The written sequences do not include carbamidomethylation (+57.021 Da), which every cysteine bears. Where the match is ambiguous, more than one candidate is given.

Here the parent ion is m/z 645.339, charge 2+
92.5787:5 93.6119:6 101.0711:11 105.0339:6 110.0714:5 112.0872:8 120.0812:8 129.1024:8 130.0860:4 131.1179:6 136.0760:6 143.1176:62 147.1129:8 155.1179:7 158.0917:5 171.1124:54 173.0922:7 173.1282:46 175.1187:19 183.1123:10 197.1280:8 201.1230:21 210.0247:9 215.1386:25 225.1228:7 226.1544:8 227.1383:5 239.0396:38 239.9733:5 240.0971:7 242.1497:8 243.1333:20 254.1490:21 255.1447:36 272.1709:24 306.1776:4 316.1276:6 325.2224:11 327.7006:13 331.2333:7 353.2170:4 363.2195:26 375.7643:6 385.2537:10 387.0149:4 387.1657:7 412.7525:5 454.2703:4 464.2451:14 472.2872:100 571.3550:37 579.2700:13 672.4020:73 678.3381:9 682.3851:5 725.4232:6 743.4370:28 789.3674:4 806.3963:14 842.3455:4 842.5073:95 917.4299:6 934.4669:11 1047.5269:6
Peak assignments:
175.12 y(1) +R
464.25 y(4) +TST
579.27 y(5) +D
678.34 y(6) +V
806.40 y(7) +Q
1047.53 y(9) +LQ
243.13 b(2) +EL
158.09 y(1)-NH3
789.37 y(7)-NH3
917.43 y(8)-NH3
225.12 b(2)-H2O
215.14 a(2)
101.07 imm Q
112.09 imm R-NH3
First choice: ELLQQVDTSTR
P(correct): 90%
Explained intensity: 15%
Protein: Keratin, type II cytoskeletal 1 (KRT1, P04264)
Protein's organism: Homo sapiens
Observed mass: 1288.663 Da
Peptide ends: one end was not made by the enzyme
Order taken from the database: E1-L2, L3-Q4, T8-T10

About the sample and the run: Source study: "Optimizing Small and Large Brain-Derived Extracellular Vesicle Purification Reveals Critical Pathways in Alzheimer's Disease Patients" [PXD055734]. Sample from Homo sapiens. The sample: material: brain-derived extracellular vesicles (prefrontal cortex, post-mortem); clinical group: Alzheimer's disease; extract: enriched-small extracellular vesicles; brain dissociation enzyme: collagenase. The digest was prepared with trypsin. Fragmentation by HCD; spectra measured on Q Exactive.